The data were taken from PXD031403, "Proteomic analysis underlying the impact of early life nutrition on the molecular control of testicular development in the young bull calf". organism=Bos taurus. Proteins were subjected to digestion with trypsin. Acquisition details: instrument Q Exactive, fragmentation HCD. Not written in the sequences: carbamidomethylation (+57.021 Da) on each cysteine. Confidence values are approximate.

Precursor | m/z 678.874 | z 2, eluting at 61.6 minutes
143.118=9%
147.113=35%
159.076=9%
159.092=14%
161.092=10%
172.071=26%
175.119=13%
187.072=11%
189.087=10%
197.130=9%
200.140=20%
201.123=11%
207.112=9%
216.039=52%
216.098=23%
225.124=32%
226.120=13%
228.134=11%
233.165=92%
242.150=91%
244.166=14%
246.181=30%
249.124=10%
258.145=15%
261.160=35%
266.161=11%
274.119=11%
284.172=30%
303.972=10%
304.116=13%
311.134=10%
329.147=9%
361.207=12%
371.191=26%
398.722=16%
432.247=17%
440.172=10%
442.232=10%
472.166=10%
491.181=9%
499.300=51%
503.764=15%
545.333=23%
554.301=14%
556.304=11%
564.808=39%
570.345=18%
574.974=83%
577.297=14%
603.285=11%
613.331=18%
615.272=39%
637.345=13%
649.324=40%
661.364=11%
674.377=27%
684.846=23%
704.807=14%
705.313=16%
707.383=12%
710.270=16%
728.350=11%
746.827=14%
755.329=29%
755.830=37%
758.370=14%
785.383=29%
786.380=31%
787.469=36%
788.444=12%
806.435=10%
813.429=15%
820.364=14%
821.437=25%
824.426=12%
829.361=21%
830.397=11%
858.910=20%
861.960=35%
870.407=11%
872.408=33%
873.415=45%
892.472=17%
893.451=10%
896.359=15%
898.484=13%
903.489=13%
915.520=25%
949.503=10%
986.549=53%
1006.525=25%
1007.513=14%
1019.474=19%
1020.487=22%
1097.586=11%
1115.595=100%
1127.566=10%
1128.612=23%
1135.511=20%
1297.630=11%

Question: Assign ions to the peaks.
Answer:
| m/z | ion |
|---|---|
| 147.113 | y1 +K |
| 246.181 | y2 +V |
| 361.207 | y3 +D |
| 432.247 | y4 +A |
| 545.333 | y5 +L |
| 674.377 | y6 +E |
| 787.469 | y7 +L |
| 915.520 | y8 +Q |
| 986.549 | y9 +A |
| 1115.595 | y10 +E |
| 242.150 | b2 +LQ |
| 371.191 | b3 +E |
| 442.232 | b4 +A |
| 898.484 | y8-NH3 |
| 1097.586 | y10-H2O |
| 613.331 | y11-H2O^2 |
| 225.124 | b2-NH3 |
| 311.134 | int. QEA-H2O |
| 329.147 | int. QEA |

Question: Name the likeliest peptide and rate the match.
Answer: LQEAQLELADVK [almost certain]
Apparently also in the isolation window: GNFGGSFAGSFGGAGGHAPGVAR (3+, m/z 678.99): b2 172.071, y1 175.119, y5 499.300, y9 821.437, y10 892.472, y11 949.503, y12 1006.525